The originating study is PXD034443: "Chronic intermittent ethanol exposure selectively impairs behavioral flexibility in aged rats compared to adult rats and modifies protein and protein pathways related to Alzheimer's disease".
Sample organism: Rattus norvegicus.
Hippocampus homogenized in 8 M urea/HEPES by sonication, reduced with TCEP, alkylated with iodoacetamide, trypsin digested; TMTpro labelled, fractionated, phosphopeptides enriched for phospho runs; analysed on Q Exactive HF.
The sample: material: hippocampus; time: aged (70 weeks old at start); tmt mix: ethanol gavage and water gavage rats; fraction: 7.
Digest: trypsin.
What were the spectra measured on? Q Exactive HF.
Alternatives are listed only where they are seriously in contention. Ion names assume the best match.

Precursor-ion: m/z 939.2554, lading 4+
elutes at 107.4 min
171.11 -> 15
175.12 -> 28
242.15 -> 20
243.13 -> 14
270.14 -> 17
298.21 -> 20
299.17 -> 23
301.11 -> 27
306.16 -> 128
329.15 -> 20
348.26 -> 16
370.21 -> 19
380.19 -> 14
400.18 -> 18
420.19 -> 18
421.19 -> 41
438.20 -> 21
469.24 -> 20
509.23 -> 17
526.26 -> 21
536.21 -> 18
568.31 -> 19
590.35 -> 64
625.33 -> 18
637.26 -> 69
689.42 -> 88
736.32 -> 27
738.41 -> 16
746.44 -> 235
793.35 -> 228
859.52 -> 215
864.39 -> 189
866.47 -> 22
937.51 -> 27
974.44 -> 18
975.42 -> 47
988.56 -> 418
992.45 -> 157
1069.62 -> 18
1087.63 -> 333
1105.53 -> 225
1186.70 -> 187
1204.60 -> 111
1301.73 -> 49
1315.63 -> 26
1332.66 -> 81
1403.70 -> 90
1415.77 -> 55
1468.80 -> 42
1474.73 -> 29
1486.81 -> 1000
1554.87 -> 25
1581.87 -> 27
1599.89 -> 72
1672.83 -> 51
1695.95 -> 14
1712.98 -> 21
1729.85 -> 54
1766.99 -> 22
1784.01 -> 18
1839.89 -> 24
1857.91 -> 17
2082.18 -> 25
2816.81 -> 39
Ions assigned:
1486.81  b12
988.56  b7
1087.63  b8
746.44  b5
793.35  y7
1105.53  y10
859.52  b6
864.39  y8
1186.70  b9
992.45  y9
306.16  y2
1204.60  y11
1403.70  y13
689.42  b4
1332.66  y12
1599.89  b13
637.26  y5
590.35  b3
1415.77  b11
1729.85  y17
1672.83  y16
1301.73  b10
975.42  y9-17
1468.80  b12-18
421.19  y3
1474.73  y14
175.12  y1
736.32  y6
301.11  int. DNA
1581.87  b13-18
1315.63  y12-17
2082.18  b18
1839.89  y18-18
299.17  int. NAL
1766.99  b15-17
1712.98  b14
329.15  int. VDN
242.15  int. LQ
298.21  int. ALL
469.24  int. PTAAQ
370.21  int. ALQG
568.31  int. PTAAQV
400.18  int. VDNA
536.21  y4
1069.62  b8-18
1784.01  b15
974.44  y9-18
1857.91  y18
171.11  int. GL
1695.95  b14-17
243.13  int. LE
Peptide: [+304.2071]-GLDVGLEVVDNALLALQGPTAAQVLQAGVTDDMR, 99%
Monoisotopic mass: 3752.9943 Da
Mass error: -0.5 ppm
Intensity explained: 95%
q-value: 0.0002